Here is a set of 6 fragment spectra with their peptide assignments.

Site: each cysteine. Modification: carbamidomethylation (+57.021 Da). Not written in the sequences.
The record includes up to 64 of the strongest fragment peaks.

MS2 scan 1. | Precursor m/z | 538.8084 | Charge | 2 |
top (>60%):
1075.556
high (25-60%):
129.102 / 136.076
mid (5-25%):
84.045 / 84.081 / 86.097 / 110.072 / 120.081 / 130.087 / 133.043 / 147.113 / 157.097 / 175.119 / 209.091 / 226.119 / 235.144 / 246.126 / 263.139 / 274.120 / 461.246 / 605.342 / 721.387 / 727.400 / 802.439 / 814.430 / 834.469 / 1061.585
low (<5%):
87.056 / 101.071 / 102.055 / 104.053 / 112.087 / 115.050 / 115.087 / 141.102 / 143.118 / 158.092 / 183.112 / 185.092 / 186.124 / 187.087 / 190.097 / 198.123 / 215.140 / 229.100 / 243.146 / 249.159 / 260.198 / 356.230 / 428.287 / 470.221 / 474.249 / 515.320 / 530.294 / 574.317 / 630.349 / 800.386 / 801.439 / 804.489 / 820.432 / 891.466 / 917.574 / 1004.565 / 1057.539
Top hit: KNLSSTWLK - 0.98
Protein: C2 domain-containing protein (NEMVEDRAFT_v1g242832, A7S4P7)
Explained peaks:
84.081  imm. K-NH3
86.097  imm. L/I
87.056  imm. N
129.102  y1-H2O
130.087  y1-NH3
147.113  y1
226.119  b2-NH3
243.146  b2
260.198  y2
356.230  b3
530.294  b5
721.387  y6
800.386  b7-NH3
834.469  y7

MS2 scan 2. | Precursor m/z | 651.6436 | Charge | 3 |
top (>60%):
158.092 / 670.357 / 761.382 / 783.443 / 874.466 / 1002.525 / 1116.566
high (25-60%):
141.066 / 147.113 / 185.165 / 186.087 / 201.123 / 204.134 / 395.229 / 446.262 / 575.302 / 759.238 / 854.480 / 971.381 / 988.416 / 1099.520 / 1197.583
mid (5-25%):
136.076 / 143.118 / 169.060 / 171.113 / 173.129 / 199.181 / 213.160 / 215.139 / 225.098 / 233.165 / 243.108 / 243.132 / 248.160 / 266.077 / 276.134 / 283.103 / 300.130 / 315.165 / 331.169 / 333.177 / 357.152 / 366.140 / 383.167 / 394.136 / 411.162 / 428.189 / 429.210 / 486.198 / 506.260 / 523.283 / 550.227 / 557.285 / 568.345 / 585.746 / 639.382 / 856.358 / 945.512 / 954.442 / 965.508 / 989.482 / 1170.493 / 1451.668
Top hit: LVSHDCSGDQALFQFTK - 0.99
Protein: EGF-like domain-containing protein (NEMVEDRAFT_v1g213913, A7SKZ9)
Explained peaks:
147.113  y1
185.165  a2
213.160  b2
248.160  y2
395.229  y3
486.198  b9++
506.260  y4-NH3
523.283  y4
550.227  b10++
585.746  b11++
670.357  y5
783.443  y6
854.480  y7
856.358  b8
965.508  y8-NH3
971.381  b9
1170.493  b11

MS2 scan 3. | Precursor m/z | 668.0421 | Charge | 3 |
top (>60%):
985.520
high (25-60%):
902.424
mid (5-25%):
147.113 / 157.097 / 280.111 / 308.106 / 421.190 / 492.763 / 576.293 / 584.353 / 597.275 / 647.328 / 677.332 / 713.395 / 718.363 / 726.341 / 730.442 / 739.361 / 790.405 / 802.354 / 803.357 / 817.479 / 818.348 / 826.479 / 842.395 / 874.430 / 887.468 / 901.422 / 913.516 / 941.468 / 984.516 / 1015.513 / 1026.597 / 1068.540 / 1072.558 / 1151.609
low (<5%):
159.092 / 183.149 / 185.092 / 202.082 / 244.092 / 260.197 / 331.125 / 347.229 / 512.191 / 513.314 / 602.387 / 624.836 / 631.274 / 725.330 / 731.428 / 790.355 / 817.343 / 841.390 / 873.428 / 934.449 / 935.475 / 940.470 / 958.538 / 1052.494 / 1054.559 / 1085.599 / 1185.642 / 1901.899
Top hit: KLHFVENFGLSGAAAIISK - 0.90
Protein: ADP/ATP translocase (NEMVEDRAFT_v1g239511, A7RN38)
Explained peaks:
147.113  y1
347.229  y3
602.387  y6
730.442  y8
817.479  y9
1072.558  b9
1185.642  b10

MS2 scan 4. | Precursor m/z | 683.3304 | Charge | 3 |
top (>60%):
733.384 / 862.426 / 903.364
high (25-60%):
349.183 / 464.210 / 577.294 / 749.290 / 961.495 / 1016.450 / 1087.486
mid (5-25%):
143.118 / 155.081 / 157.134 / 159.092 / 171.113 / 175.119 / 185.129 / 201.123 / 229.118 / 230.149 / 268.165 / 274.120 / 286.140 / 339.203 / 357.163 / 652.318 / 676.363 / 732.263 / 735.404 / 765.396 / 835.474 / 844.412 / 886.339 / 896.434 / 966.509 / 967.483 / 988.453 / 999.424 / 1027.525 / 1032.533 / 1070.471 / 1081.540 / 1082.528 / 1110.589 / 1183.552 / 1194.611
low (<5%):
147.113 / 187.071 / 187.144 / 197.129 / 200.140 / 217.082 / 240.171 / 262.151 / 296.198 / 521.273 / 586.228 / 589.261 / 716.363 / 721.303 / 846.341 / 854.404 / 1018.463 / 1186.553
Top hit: CPVDNYPGLAVEGVLDSSR - 0.99
Protein: NECAP PHear domain-containing protein (NEMVEDRAFT_v1g171064, A7SIZ0)
Explained peaks:
143.118  internal GL-CO
155.081  internal PG
157.134  internal LA-CO
171.113  internal GL
175.119  y1
185.129  internal LA
187.071  internal EG
197.129  internal PV
201.123  internal VE-CO
229.118  internal VE
262.151  y2
268.165  internal PGL
286.140  internal VEG
339.203  internal PGLA
349.183  y3
357.163  b3
464.210  y4
577.294  y5
586.228  b5
589.261  internal PVDNY
676.363  y6
716.363  y7-NH3
732.263  b6-NH3
733.384  y7
749.290  b6
844.412  y8-H2O
846.341  b7
862.426  y8
886.339  b8-NH3
903.364  b8
961.495  y9
988.453  a9
999.424  b9-NH3
1016.450  b9
1032.533  y10
1087.486  b10
1186.553  b11

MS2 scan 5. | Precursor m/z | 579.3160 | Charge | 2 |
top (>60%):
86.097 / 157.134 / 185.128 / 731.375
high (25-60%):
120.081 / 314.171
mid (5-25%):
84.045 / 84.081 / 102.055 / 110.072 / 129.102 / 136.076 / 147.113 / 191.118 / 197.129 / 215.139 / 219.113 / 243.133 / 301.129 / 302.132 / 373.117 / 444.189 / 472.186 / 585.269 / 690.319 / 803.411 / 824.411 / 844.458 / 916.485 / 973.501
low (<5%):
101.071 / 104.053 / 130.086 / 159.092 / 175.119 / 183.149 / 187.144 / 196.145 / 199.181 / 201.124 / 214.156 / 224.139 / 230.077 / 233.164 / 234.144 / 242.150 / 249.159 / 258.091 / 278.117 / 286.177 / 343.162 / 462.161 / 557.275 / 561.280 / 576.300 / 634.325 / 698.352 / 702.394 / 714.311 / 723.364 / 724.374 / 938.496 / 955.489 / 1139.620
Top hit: ALELPCDVIK - 0.99
Protein: RNA helicase (NEMVEDRAFT_v1g191975, A7SP82)
Explained peaks:
84.045  imm. E-H2O
84.081  imm. K-NH3
86.097  imm. L/I
102.055  imm. E
129.102  y1-H2O
130.086  y1-NH3
147.113  y1
157.134  a2
185.128  b2
215.139  internal LE-CO
243.133  internal LE
258.091  internal PC
286.177  a3
314.171  b3
373.117  internal PCD
472.186  internal PCDV
585.269  internal PCDVI
634.325  y5
731.375  y6
844.458  y7
955.489  y8-H2O
973.501  y8

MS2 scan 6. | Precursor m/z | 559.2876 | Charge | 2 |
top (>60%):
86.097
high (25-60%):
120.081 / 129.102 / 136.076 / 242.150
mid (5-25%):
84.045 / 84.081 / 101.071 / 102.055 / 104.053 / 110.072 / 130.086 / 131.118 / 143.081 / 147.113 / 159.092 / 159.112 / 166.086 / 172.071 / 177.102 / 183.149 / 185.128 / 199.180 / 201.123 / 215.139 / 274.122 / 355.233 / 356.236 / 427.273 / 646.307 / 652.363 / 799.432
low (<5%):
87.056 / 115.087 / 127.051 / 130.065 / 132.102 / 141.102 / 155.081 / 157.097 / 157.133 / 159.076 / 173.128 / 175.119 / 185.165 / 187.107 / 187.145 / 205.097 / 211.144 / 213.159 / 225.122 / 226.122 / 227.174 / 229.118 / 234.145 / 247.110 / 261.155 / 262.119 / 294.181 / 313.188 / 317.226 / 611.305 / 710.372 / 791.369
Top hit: GNFFSVATFK - 0.99
Protein: Uncharacterized protein (NEMVEDRAFT_v1g202195, A7RU40)
Explained peaks:
84.081  imm. K-NH3
87.056  imm. N
120.081  imm. F
129.102  y1-H2O
130.086  y1-NH3
147.113  y1
172.071  b2
294.181  y2
652.363  y6
799.432  y7

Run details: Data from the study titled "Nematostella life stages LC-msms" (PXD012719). Sample from Nematostella vectensis. Digestion of the proteins employed trypsin. The mass spectrometer was Q Exactive. Fragments with a clear isotope pattern were recalculated as singly charged ions.